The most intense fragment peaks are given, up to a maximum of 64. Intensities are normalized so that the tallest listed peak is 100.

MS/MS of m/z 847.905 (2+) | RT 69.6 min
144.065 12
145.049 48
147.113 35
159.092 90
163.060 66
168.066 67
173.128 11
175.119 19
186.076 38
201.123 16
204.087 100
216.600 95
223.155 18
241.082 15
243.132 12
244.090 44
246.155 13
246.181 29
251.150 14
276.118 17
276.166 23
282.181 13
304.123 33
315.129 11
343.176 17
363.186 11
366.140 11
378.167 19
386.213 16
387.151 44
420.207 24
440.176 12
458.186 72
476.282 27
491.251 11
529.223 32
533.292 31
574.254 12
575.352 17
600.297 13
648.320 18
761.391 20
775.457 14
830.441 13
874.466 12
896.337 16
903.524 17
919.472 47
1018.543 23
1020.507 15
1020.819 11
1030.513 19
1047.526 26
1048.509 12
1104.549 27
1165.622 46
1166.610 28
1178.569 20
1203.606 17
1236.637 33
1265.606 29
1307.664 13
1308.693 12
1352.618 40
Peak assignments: y1 +K = 147.113, y3 +TD = 363.186, y4 +G = 420.207, y5 +L = 533.292, y6 +D = 648.320, y9 +ASL = 919.472, y10 +Q = 1047.526, y11 +M = 1178.569, y12 +S = 1265.606, y13 +S = 1352.618, b3 +VGW = 343.176, y10-17 = 1030.513, Imm-W = 159.092
Sequence: VGWSSMQASLDLGTDK
Estimated confidence: firm, 99%
Modifications: none; Chemical formula: C72H115N19O26S; Matched intensity: 23%; Bond coverage: 10 of 15; Organism: Bos taurus; Residues the ladder does not order: V1-W3, A8-L10, T14-D15

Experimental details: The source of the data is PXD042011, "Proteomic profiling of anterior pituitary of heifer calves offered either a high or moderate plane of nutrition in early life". Sample source (organism): Bos taurus. The sample: material: anterior pituitary; time: 21 weeks of age. The enzyme used for digestion was trypsin. Note that the data were acquired on Q Exactive HF with HCD fragmentation.